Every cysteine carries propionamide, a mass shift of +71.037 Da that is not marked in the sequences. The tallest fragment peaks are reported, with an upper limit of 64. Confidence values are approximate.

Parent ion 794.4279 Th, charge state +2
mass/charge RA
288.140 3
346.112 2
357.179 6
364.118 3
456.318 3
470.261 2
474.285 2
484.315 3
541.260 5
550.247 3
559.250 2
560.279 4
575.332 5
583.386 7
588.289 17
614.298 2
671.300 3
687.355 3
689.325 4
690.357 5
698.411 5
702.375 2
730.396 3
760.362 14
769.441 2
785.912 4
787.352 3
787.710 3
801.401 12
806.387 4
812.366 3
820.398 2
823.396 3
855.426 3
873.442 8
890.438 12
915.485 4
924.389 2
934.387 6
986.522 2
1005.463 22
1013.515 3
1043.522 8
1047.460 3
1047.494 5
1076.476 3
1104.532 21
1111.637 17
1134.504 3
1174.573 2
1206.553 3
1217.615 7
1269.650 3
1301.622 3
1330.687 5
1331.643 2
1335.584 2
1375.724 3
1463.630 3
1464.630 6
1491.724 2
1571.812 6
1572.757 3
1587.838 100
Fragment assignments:
| m/z | ion |
|---|---|
| 474.29 | y3 +WIR |
| 575.33 | y4 +T |
| 690.36 | y5 +D |
| 890.44 | y7 +AE |
| 1005.46 | y8 +D |
| 1104.53 | y9 +V |
| 1217.62 | y10 +I |
| 1330.69 | y11 +L |
| 484.32 | b4 |
| 583.39 | b5 +V |
| 698.41 | b6 +D |
| 769.44 | b7 +A |
| 1013.52 | b9 +ED |
| 801.40 | y6-H2O |
| 456.32 | a4 |
| 785.91 | parent-NH3++ |
| 1587.84 | parent |
Candidate sequences:
1. KELIVDAEDTWIR 99%
Theoretical neutral mass: 1586.8304 Da | Mass error: +6.8 ppm | Intensity explained: 52% | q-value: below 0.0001 | Protein match: Tenascin-R (TNR, Q92752) | Position in protein: 1083-1095
Further peaks fit a co-eluting peptide: TVMAHGCYLSAEELNVFHER/3 at m/z 793.05, with y4 588.29, y5 687.36, b8 934.39, y8 1043.52, b10 1134.50, b13 1463.63

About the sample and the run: Biological source: Homo sapiens. Experimental condition: material: cerebral cortex; clinical group: chronic traumatic encephalopathy; extract: sarkosyl-insoluble fraction. Digestion: trypsin. Tandem mass spectra were obtained on timsTOF Pro.